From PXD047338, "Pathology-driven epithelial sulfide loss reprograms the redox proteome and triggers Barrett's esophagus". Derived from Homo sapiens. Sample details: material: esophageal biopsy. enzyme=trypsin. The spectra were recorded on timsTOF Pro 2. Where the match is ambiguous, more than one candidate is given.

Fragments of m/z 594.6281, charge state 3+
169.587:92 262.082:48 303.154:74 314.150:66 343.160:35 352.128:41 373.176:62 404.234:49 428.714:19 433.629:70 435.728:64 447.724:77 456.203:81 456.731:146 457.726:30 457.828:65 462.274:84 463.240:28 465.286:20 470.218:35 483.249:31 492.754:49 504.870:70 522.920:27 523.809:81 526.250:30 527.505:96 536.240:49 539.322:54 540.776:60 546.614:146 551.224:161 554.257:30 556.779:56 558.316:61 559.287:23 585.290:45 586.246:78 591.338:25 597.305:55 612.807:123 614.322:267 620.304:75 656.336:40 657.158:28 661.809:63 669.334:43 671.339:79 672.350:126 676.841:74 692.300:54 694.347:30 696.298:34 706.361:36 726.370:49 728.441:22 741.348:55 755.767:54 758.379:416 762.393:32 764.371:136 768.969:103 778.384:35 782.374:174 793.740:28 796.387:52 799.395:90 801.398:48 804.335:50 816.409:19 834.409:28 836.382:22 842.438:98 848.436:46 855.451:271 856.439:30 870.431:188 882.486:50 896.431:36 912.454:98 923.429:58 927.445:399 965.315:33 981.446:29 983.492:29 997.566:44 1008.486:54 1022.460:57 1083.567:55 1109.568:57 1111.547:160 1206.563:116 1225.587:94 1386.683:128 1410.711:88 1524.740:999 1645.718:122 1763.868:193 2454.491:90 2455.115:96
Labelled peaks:
mz,ion
343.16,int(GLDG)
373.18,b4
435.73,b10^2+
447.72,y11-H2O^2+
456.73,y11^2+
483.25,y12-H2O^2+
546.61,y19^3+
597.31,y7-NH3
612.81,y15^2+
614.32,y7
671.34,b7
676.84,y16^2+
741.35,y9-NH3
758.38,y9
782.37,b9-NH3
799.40,b9
842.44,a10
870.43,b10
912.45,y11
927.45,b11
983.49,y12
1111.55,b13
1206.56,y15-H2O
1524.74,y18
Suggested sequence: SGLDGKP[+15.9949]GAAGPSGPNGAAGK - 75%; or another sequence or form - 25%
Neutral mass: 1780.862 Da